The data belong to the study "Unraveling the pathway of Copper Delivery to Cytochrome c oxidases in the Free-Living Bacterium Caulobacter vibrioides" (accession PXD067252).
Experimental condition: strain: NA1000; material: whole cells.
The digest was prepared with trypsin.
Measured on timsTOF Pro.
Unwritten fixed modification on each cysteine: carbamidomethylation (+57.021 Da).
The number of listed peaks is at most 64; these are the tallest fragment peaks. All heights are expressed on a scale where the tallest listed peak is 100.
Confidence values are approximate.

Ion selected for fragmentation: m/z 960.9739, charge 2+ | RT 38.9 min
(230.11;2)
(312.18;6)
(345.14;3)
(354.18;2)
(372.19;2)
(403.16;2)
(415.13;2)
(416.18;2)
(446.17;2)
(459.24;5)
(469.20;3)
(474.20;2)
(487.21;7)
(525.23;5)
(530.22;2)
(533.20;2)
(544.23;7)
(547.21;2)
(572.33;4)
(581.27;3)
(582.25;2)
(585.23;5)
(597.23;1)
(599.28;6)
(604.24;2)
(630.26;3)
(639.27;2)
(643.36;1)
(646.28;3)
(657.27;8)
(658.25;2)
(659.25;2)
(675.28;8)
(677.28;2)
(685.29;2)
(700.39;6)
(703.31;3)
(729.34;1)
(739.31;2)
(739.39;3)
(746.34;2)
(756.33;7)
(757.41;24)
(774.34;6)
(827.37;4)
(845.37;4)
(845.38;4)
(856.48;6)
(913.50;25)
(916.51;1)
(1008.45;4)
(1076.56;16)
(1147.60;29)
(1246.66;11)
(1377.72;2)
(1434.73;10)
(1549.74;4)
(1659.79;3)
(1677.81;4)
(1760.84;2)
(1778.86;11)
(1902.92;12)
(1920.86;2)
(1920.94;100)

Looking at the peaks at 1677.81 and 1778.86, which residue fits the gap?
Observed difference: 101.05. Matching residue: threonine (T). Residue mass: 101.05.

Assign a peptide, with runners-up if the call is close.
AATQDGMVAYGVGGALFHR (confidence 99%)

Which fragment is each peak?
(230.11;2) int(TQ)
(312.18;6) y2
(345.14;3) int(TQD)
(354.18;2) b4-H2O
(372.19;2) b4
(403.16;2) int(DGMV)
(415.13;2) ?
(416.18;2) int(ATQD)
(446.17;2) ?
(459.24;5) y3
(469.20;3) b5-H2O
(474.20;2) ?
(487.21;7) b5
(525.23;5) ?
(530.22;2) ?
(533.20;2) ?
(544.23;7) b6
(547.21;2) ?
(572.33;4) y4
(581.27;3) ?
(582.25;2) ?
(585.23;5) ?
(597.23;1) ?
(599.28;6) ?
(604.24;2) ?
(630.26;3) ?
(639.27;2) ?
(643.36;1) y5
(646.28;3) ?
(657.27;8) b7-H2O
(658.25;2) b7-NH3
(659.25;2) ?
(675.28;8) b7
(677.28;2) ?
(685.29;2) ?
(700.39;6) y6
(703.31;3) ?
(729.34;1) ?
(739.31;2) ?
(739.39;3) ?
(746.34;2) ?
(756.33;7) b8-H2O
(757.41;24) y7
(774.34;6) b8
(827.37;4) b9-H2O
(845.37;4) ?
(845.38;4) b9
(856.48;6) y8
(913.50;25) y9
(916.51;1) ?
(1008.45;4) b10
(1076.56;16) y10
(1147.60;29) y11
(1246.66;11) y12
(1377.72;2) ?
(1434.73;10) y14
(1549.74;4) y15
(1659.79;3) y16-H2O
(1677.81;4) y16
(1760.84;2) y17-H2O
(1778.86;11) y17
(1902.92;12) ?
(1920.86;2) ?
(1920.94;100) p

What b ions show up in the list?
b4, b5, b6, b7, b8, b9 and b10.